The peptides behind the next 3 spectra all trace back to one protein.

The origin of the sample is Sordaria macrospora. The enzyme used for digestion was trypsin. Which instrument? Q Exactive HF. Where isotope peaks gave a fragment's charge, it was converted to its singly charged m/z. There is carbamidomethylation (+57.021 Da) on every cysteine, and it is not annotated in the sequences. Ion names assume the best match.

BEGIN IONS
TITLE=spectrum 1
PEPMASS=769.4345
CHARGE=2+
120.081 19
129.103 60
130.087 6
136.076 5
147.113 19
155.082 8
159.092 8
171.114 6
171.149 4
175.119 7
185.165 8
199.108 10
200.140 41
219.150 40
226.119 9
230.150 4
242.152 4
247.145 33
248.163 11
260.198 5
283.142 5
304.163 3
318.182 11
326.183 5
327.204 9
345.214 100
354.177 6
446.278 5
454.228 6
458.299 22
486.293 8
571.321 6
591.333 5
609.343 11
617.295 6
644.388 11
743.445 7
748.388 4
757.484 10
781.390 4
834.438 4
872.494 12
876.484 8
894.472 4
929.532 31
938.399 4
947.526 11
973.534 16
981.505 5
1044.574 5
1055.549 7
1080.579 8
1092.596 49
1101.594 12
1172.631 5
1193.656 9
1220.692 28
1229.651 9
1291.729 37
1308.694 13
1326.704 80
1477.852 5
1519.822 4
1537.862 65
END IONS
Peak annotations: 345.214 = y3, 1537.862 = prec, 129.103 = y1-H2O, 1092.596 = y10, 200.140 = AK internal, 219.150 = a2, 1291.729 = y12, 247.145 = b2, 929.532 = y9, 1220.692 = y11, 458.299 = y4, 147.113 = y1, 120.081 = imm(F), 248.163 = y2, 318.182 = b3, 609.343 = b5, 757.484 = y7, 199.108 = PT internal, 1193.656 = b11, 327.204 = y3-H2O, 1080.579 = b10, 130.087 = y1-NH3, 171.114 = VA internal, 591.333 = b5-H2O, 981.505 = b9, 446.278 = b4, 136.076 = imm(Y), 781.390 = b7, 230.150 = y2-H2O, 894.472 = b8
ID: FVAKYGDLSVLPTK
Estimated probability: 99%
Not ruled out: none

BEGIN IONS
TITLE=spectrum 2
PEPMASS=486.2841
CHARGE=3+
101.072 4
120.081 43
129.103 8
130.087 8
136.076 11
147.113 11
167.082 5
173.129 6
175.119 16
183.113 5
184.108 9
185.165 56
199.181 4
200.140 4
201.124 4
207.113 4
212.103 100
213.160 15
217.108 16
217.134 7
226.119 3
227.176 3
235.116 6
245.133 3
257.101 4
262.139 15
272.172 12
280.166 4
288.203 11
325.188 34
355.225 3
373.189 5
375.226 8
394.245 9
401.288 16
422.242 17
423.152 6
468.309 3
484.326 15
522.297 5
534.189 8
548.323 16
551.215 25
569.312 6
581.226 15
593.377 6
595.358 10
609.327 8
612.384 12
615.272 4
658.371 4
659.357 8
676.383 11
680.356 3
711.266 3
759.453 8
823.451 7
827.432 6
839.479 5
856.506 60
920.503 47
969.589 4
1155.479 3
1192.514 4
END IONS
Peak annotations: 856.506 = y7-CH4SO, 185.165 = a2, 920.503 = y7, 120.081 = imm(F), 325.188 = PNI internal, 422.242 = PNIP internal, 175.119 = y1, 548.323 = y4, 401.288 = y3, 213.160 = b2, 484.326 = y4-CH4SO, 612.384 = y5-CH4SO, 676.383 = y5, 288.203 = y2, 659.357 = y5-NH3, 759.453 = y6-CH4SO, 823.451 = y6, 569.312 = PNIPF internal, 373.189 = PFQ internal, 969.589 = y8-CH4SO, 101.072 = imm(Q)
ID: LVPNIPFQM[Oxidation]LLR
Estimated probability: 99%
Not ruled out: none

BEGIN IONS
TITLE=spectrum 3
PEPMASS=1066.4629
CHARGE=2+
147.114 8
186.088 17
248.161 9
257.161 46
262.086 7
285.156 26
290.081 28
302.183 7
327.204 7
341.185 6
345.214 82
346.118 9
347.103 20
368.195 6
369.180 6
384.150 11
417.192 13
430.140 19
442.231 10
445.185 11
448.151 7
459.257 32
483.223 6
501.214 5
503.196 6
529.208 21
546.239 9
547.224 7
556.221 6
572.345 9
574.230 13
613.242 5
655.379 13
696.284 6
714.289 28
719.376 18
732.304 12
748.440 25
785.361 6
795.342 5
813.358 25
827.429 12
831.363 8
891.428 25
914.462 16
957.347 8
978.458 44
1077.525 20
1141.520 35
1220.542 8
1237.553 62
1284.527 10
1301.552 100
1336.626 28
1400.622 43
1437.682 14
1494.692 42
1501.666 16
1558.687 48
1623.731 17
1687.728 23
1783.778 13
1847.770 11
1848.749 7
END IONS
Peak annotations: 1301.552 = y11, 345.214 = y3, 1237.553 = y11-CH4SO, 1558.687 = y14, 257.161 = a4, 978.458 = y9, 1400.622 = y12, 1494.692 = y14-CH4SO, 1141.520 = y10, 459.257 = y4, 1336.626 = y12-CH4SO, 290.081 = CE internal, 714.289 = b8-H2O, 285.156 = b4, 813.358 = b9-H2O, 891.428 = y8, 1687.728 = y15, 1077.525 = y10-CH4SO, 347.103 = CEG internal, 719.376 = y6, 1623.731 = y15-CH4SO, 186.088 = b3, 914.462 = y9-CH4SO, 1501.666 = y13, 417.192 = a5, 655.379 = y6-CH4SO, 574.230 = b6, 827.429 = y8-CH4SO, 732.304 = b8, 445.185 = b5, 1847.770 = y16, 442.231 = y4-NH3, 1284.527 = y11-NH3, 546.239 = a6, 248.161 = y2, 572.345 = y5, 831.363 = b9, 147.114 = y1, 327.204 = y3-H2O, 448.151 = CEGT internal, 262.086 = CE-CO internal, 556.221 = b6-H2O, 613.242 = b7-H2O
ID: AGGVCEGTVCYSGDM[Oxidation]LNPTK
Estimated probability: 99%
Not ruled out: none

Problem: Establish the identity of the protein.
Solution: Pyruvate carboxylase (SMACR_05967, A0A8S8ZUM7).

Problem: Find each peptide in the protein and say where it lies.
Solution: LVPNIPFQMLLR (606-617), AGGVCEGTVCYSGDMLNPTK (669-688), FVAKYGDLSVLPTK (992-1005).

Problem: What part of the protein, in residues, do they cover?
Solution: 46/1153 residues (4%).